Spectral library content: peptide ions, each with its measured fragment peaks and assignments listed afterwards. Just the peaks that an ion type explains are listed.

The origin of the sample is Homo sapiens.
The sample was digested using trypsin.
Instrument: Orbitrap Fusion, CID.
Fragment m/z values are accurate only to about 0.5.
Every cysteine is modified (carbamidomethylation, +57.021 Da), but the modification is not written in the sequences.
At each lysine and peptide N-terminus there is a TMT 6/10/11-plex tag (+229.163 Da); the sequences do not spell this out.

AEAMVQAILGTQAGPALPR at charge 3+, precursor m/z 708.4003
272.12 218 y2
385.24 81 y3
522.30 113 b8^2
553.31 285 y5
554.32 53 y5 isotope
578.85 89 b9^2
607.30 38 b10^2
610.38 194 y6
611.31 45 y6 isotope
657.85 117 b11^2
681.38 149 y7
682.48 35 y7 isotope
731.41 30 b5
757.55 539 b13^2
786.00 427 b14^2
859.43 20 b6
869.85 156 b16^2
926.63 999 b17^2
930.38 24 b7
967.48 38 y10
1043.50 64 b8
1156.59 38 b9
Probability correct: 99%

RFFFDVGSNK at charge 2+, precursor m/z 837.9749
376.19 57 y1
634.45 91 y4
715.26 47 y5-18
733.42 933 y5
734.37 83 y5 isotope
827.37 94 b4
829.24 393 precursor-18^2
848.41 58 y6
924.56 45 b5-18
925.41 96 b5-17
942.47 999 b5
943.46 144 b5 isotope
1041.45 83 b6
1289.70 124 y9
Probability correct: 95%

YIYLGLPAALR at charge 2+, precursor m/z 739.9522
393.18 227 b1
506.27 114 b2
527.40 97 y5
640.35 999 y6
669.33 118 b3
680.37 141 y7-17
697.42 271 y7
730.89 310 precursor-18^2
782.58 199 b4
783.47 85 b4 isotope
810.45 96 y8
839.36 750 b5
952.45 280 b6
973.53 251 y9
1086.55 224 y10
Probability correct: 99%

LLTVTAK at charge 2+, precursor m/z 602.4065
315.18 179 a1
343.19 716 b1
376.23 383 y1
447.28 214 y2
456.23 762 b2
548.29 999 y3
557.28 496 b3
593.46 919 precursor-18^2
647.34 644 y4
656.31 421 b4
748.41 806 y5
757.40 204 b5
810.45 180 b6-18
861.46 751 y6
Probability correct: 99%